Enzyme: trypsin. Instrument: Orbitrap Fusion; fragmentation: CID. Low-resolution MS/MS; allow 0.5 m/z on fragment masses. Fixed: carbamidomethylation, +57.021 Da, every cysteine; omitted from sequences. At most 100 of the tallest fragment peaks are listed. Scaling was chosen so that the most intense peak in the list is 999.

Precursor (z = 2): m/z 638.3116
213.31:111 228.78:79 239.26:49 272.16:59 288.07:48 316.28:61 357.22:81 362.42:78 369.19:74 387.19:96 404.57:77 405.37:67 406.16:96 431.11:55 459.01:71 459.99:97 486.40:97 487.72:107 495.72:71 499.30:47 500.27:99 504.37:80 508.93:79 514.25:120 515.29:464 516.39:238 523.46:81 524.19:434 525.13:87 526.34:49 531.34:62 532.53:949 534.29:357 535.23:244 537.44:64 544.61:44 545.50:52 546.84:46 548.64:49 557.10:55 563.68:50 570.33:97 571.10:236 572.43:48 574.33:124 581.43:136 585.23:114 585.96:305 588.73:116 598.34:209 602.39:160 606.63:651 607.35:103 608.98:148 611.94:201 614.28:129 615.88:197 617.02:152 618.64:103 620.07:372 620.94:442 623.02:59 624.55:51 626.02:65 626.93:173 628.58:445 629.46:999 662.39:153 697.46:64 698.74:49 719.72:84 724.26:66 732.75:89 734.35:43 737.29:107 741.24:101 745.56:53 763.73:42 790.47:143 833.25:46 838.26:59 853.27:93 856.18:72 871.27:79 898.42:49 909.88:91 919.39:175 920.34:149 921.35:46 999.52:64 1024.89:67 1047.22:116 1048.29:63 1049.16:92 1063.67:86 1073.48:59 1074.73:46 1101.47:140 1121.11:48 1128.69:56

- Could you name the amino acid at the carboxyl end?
  Arginine, written R.

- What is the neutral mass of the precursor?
  Multiplying (m/z − 1.00728) by 2 gives a neutral mass of 1274.609 Da.

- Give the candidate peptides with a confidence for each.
  VEQEQQEMVR [very high, 99%]

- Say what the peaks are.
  {"precursor-H2O 2+": 629.46, "y(8)-H2O 2+": 515.29, "y(8) 2+": 524.19, "y(4)": 534.29, "y(7)": 919.39, "y(5)": 662.39, "y(6)": 790.47, "b(9)": 1101.47, "b(5)": 614.28, "y(3)-H2O": 387.19, "b(3)": 357.22, "b(6)-H2O": 724.26, "a(9)": 1073.48}

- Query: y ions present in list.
  y4, y5, y6, y7 and y8.

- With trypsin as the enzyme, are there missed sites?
  There are none.